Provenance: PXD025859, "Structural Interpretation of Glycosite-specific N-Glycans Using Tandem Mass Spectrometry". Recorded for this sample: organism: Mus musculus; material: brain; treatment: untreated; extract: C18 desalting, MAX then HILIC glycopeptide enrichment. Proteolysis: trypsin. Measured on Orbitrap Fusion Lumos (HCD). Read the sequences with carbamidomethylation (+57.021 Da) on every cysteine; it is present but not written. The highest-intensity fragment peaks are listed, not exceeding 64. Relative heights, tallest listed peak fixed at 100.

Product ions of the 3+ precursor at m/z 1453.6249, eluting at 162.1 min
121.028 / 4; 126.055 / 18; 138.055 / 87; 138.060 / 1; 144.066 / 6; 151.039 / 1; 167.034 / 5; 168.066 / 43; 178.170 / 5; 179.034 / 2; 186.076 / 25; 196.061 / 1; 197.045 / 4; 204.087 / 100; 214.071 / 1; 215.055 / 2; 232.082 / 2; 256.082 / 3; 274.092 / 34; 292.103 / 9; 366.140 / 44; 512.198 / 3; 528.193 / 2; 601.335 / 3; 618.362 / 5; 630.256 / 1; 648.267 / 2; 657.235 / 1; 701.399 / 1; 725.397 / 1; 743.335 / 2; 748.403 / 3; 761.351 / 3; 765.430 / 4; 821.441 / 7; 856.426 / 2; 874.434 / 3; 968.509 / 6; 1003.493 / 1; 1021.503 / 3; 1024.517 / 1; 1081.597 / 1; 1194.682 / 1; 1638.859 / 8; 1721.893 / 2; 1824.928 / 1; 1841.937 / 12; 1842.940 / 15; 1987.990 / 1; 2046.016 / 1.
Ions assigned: ox HexNAc 204.09; ox HexNAc fragment 138.06; ox HexHexNAc 366.14; ox HexNAc-2H2O 168.07; ox HexNAc-H2O 186.08; Y1+i 1842.94; Y1 1841.94; Y0 1638.86; ox HexNAc fragment 144.07; y5 618.36; y6 765.43; b8 874.43; b7 761.35; b9 1021.50; y5-17 601.34; y6-17 748.40; ox Hex2HexNAc 528.19; b7-18 743.34; b6 648.27; b8-18 856.43; b9-18 1003.49; b6-18 630.26
Peptide candidates:
* MTQESALIFPFLNK with an N-glycan of about 2718 Da, composition not settled, taking the precursor as the M+2 isotope peak	90%